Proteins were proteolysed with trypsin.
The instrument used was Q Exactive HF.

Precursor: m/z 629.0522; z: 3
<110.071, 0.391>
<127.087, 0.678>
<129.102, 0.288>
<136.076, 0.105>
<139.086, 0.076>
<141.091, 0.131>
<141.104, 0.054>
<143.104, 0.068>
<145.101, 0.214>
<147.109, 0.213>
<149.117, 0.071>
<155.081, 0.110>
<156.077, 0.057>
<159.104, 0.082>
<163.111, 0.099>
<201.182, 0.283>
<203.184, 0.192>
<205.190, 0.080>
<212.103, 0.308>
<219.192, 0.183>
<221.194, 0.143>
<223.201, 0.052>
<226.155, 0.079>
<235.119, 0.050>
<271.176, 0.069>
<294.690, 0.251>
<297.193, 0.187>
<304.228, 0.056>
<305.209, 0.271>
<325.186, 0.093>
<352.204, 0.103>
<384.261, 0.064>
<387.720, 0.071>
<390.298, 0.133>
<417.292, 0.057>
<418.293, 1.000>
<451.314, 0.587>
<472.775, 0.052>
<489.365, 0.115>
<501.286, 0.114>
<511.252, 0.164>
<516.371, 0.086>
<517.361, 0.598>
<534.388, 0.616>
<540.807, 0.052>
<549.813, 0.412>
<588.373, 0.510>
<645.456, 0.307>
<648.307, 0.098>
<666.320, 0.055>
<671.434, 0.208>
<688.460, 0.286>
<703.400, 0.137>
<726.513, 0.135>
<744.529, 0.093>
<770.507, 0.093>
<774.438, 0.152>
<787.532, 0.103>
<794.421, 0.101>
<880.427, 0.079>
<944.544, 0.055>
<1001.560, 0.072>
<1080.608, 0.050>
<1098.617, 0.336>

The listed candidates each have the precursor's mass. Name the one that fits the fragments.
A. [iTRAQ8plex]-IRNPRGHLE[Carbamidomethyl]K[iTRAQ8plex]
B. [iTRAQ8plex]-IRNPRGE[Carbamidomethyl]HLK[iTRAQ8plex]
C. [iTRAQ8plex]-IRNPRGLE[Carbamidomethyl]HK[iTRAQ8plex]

Candidate C, [iTRAQ8plex]-IRNPRGLE[Carbamidomethyl]HK[iTRAQ8plex]. Ion matches (b and y): 4 for A, 4 for B and 8 for C.

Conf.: highly likely, 90%
Assignments:
- imm(H), 110.071
- y2(2+), 294.690
- intact tag, 305.209
- y3(2+), 387.720
- a1, 390.298
- b1, 418.293
- y1, 451.314
- y5(2+), 472.775
- y2, 588.373
- y3, 774.438
- y5, 944.544